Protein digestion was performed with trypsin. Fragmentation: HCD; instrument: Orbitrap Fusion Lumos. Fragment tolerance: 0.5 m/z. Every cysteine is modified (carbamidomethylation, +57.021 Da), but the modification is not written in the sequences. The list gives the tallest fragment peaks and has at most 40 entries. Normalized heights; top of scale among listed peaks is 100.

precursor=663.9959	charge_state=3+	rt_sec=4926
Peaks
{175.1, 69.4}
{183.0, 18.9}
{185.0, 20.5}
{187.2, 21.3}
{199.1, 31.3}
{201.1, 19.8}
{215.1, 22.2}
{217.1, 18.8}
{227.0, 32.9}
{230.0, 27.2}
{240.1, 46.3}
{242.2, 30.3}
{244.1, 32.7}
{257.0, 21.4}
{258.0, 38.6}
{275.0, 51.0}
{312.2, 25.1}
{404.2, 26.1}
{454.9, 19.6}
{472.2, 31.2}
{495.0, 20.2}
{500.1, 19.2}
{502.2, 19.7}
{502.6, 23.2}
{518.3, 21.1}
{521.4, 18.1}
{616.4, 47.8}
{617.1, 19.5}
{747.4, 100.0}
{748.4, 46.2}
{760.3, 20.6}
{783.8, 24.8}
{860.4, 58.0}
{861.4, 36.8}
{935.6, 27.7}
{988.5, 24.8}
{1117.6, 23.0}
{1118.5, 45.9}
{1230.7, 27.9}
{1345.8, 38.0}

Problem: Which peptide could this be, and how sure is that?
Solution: CNELQDIEKIMAQIER
Confidence: firm, 99%
Could also be: none found

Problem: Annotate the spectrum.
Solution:
175.1  y1
257.0  b2-H2O
258.0  b2-NH3
275.0  b2
404.2  b3
495.0  y8(2+)
500.1  b4-NH3
616.4  y5
747.4  y6
748.4  y6 iso1
760.3  b6
860.4  y7
861.4  y7 iso1
988.5  y8
1117.6  y9
1230.7  y10
1345.8  y11

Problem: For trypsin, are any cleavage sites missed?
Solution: Yes, 1; the enzyme did not cut after K9.